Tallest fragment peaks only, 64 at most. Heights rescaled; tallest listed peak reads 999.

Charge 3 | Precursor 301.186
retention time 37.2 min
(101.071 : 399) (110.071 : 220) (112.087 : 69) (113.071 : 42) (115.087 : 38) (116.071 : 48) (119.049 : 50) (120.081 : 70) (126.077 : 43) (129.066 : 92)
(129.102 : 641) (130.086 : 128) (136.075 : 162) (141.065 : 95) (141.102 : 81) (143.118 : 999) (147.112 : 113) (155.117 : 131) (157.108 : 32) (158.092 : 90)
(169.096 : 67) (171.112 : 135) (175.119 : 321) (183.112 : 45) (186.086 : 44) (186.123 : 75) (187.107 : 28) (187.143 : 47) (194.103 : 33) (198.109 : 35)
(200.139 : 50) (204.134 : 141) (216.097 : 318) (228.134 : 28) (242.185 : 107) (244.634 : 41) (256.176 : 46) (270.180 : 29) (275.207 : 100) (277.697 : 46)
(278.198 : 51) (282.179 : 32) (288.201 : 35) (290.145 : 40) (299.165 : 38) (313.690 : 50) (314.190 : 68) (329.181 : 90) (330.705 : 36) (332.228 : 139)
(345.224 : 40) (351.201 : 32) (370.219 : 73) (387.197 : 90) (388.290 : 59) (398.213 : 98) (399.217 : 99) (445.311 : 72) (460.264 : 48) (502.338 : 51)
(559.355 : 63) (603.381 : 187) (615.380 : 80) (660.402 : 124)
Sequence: GALSQLK[Carbamidomethyl]K - moderate, 65% or anything else - very low, 35%
Neutral mass: 900.536 Da
Matched peaks:
(101.071 : 399)(a2) (110.071 : 220)(?) (112.087 : 69)(?) (113.071 : 42)(?) (115.087 : 38)(?) (116.071 : 48)(?) (119.049 : 50)(?) (120.081 : 70)(?) (126.077 : 43)(?) (129.066 : 92)(b2)
(129.102 : 641)(y1-H2O) (130.086 : 128)(y1-NH3) (136.075 : 162)(?) (141.065 : 95)(?) (141.102 : 81)(?) (143.118 : 999)(?) (147.112 : 113)(y1) (155.117 : 131)(?) (157.108 : 32)(?) (158.092 : 90)(?)
(169.096 : 67)(?) (171.112 : 135)(?) (175.119 : 321)(?) (183.112 : 45)(?) (186.086 : 44)(?) (186.123 : 75)(?) (187.107 : 28)(?) (187.143 : 47)(?) (194.103 : 33)(?) (198.109 : 35)(?)
(200.139 : 50)(?) (204.134 : 141)(?) (216.097 : 318)(?) (228.134 : 28)(?) (242.185 : 107)(?) (244.634 : 41)(?) (256.176 : 46)(?) (270.180 : 29)(?) (275.207 : 100)(?) (277.697 : 46)(?)
(278.198 : 51)(?) (282.179 : 32)(y7³⁺) (288.201 : 35)(?) (290.145 : 40)(?) (299.165 : 38)(?) (313.690 : 50)(?) (314.190 : 68)(?) (329.181 : 90)(b4) (330.705 : 36)(y5²⁺) (332.228 : 139)(y2)
(345.224 : 40)(?) (351.201 : 32)(?) (370.219 : 73)(?) (387.197 : 90)(?) (388.290 : 59)(?) (398.213 : 98)(?) (399.217 : 99)(?) (445.311 : 72)(y3) (460.264 : 48)(?) (502.338 : 51)(?)
(559.355 : 63)(?) (603.381 : 187)(?) (615.380 : 80)(?) (660.402 : 124)(y5)

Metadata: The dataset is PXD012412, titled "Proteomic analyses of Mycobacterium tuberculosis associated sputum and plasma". Species listed for the study: Mycobacterium tuberculosis and Homo sapiens. Sample conditions: extract: FASP tryptic digest. Enzymatic digestion was performed using trypsin. Spectra were acquired by HCD fragmentation; the instrument was Q Exactive.